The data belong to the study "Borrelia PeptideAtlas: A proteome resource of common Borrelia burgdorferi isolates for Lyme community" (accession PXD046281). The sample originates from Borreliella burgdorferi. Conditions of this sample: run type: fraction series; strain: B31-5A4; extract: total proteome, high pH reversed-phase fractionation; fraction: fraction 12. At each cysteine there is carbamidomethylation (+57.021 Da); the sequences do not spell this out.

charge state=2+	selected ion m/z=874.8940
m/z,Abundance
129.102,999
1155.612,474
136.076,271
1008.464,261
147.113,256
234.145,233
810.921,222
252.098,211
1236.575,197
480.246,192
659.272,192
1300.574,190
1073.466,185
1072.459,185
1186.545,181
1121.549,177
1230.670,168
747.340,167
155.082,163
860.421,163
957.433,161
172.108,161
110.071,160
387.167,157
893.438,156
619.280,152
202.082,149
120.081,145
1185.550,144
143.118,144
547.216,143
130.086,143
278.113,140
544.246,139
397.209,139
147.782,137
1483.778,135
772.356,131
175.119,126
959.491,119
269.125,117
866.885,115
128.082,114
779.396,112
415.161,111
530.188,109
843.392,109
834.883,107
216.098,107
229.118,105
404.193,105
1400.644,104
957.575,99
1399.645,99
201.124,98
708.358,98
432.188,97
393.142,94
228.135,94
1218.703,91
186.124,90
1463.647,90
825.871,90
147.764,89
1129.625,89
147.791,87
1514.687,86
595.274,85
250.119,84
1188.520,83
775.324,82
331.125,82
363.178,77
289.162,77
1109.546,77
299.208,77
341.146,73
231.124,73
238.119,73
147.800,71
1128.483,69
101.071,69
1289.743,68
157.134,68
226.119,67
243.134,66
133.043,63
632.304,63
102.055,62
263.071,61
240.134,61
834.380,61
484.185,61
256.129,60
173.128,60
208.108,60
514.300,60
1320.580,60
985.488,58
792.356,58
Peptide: [Acetyl]-KN[Deamidated]YDLDNALDM[Oxidation]YSK (0.90)
Mods: acetylation on the N-terminus, deamidation on N2 and oxidation on M11
Molecular formula: C75H113N17O29S
Theoretical neutral mass: 1747.7611 Da
Backbone bonds with an ion: 12 of 13
Observed mass: 1747.773 Da
Fragment matches:
ion	m/z
y(1)-18	129.102
y(1)-17	130.086
immonium Y	136.076
a(1)	143.118
y(1)	147.113
y(2)	234.145
y(3)	397.209
y(4)-64	480.246
y(4)	544.246
y(5)-64	595.274
y(5)	659.272
y(6)-64	708.358
y(6)	772.356
y(7)-64	779.396
y(7)	843.392
y(8)-64	893.438
y(8)	957.433
y(9)-64	1008.464
y(9)	1072.459
y(9) isotope	1073.466
y(10)-64	1121.549
y(10)	1185.550
y(10) isotope	1186.545
y(11)-64	1236.575
y(11)	1300.574
y(12)-64	1399.645
y(12)-64 isotope	1400.644
y(12)	1463.647
y(13)-64	1514.687